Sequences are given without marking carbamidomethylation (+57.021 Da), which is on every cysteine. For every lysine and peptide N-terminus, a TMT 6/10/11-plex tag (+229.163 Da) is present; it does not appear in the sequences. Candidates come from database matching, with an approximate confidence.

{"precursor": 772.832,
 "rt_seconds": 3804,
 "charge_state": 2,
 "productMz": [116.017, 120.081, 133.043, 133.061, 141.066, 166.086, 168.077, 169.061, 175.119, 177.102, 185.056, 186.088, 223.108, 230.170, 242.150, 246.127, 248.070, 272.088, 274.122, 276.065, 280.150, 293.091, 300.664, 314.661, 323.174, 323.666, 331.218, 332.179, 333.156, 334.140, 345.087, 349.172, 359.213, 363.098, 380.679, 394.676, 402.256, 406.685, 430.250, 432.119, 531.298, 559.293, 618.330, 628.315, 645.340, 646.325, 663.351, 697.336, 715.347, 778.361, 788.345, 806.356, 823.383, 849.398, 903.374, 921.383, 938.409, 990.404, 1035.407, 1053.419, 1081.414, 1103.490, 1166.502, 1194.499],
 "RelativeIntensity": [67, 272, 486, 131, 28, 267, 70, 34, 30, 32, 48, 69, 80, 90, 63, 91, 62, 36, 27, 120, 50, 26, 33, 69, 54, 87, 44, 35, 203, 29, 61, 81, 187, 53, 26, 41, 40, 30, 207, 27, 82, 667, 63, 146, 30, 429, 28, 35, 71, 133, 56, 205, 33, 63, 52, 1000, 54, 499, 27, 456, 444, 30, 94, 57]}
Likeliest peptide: EAESCDCLQGF (very strong, 99%)
Modifications: only the fixed ones
Calculated monoisotopic mass: 1543.6486 Da
Share of listed intensity explained: 77%
Backbone bonds with an ion: 10 of 10
Measured neutral mass: 1543.649 Da
Specificity: one end was not made by the enzyme
Labelled peaks: 921.383 b6; 559.293 b3; 133.043 Imm-C(cam); 1053.419 a7; 1081.414 b7; 646.325 b4; 120.081 Imm-F; 166.086 y1; 430.250 b2; 806.356 b5; 333.156 y3-H2O; 359.213 b1; 628.315 b4-H2O; 778.361 a5; 276.065 int(CD); 1166.502 a8; 246.127 int(CL-CO); 230.170 whole tag; 531.298 a3; 223.108 y2; 186.088 int(QG); 242.150 int(LQ); 618.330 a4; 248.070 int(SC); 345.087 int(SCD-H2O); 1194.499 b8; 788.345 b5-H2O; 363.098 int(SCD); 903.374 b6-H2O; 331.218 a1; 402.256 a2; 334.140 y3-NH3; 274.122 int(CL)

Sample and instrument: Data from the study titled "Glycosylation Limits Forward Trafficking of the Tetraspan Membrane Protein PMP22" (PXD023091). The sample derives from Homo sapiens. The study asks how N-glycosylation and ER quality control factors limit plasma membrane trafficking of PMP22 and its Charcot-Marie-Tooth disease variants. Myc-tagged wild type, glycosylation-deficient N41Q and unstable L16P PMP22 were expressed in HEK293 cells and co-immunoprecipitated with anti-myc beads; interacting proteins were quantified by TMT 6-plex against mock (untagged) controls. The sample: strain: HEK293; material: cell lysate; treatment: anti-myc co-immunoprecipitation (PMP22 bait); extract: anti-myc immunoprecipitate; method: TMT 6-plex, MudPIT LC-MS/MS. Digestion protease: trypsin. Fragmented by HCD.